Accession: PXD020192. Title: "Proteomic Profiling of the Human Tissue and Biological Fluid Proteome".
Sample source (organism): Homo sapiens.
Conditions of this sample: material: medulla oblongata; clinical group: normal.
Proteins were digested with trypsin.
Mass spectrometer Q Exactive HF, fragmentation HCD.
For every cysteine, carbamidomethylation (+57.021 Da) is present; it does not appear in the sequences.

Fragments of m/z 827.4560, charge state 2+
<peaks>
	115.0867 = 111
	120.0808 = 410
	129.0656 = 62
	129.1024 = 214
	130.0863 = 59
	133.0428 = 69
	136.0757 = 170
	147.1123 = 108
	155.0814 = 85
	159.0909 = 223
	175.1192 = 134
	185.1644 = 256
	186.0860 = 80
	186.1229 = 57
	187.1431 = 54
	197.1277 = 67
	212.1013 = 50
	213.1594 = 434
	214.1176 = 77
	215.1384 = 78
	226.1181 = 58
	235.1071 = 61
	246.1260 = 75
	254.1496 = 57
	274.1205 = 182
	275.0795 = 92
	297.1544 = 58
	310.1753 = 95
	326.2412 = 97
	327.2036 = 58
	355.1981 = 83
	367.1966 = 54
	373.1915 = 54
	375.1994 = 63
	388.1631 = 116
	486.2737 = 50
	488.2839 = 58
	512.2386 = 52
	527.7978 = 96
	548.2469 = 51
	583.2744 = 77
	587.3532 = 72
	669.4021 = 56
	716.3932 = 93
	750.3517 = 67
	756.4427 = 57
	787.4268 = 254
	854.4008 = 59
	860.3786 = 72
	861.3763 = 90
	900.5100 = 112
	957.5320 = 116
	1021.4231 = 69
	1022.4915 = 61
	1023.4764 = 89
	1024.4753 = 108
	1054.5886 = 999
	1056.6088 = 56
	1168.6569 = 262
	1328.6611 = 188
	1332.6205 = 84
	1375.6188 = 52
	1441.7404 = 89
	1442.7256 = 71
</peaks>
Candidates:
- LVLCNPGLAEVIAER (prob. 99%)
Modified residues: only the fixed ones
Mass error: +3.3 ppm
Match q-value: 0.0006
Source protein: Glycogen phosphorylase, muscle form (PYGM, P11217)
Protein positions: 493-507
Precursor neutral mass: 1652.897 Da
Specificity: one end was not made by the enzyme
Order not shown by the fragments: L1-V2, A13-E14
Fragment matches: 133.04 -> C(cam) immonium, 155.08 -> internal PG, 175.12 -> y1, 185.16 -> a2, 212.10 -> internal NP, 213.16 -> b2, 246.13 -> internal LC-CO, 274.12 -> internal LC, 275.08 -> internal CN, 326.24 -> b3, 373.19 -> internal VLC, 375.20 -> y3, 388.16 -> internal LCN, 486.27 -> b4, 488.28 -> y4, 527.80 -> y10++, 587.35 -> y5, 716.39 -> y6, 787.43 -> y7, 900.51 -> y8, 957.53 -> y9, 1054.59 -> y10, 1328.66 -> y12, 1441.74 -> y13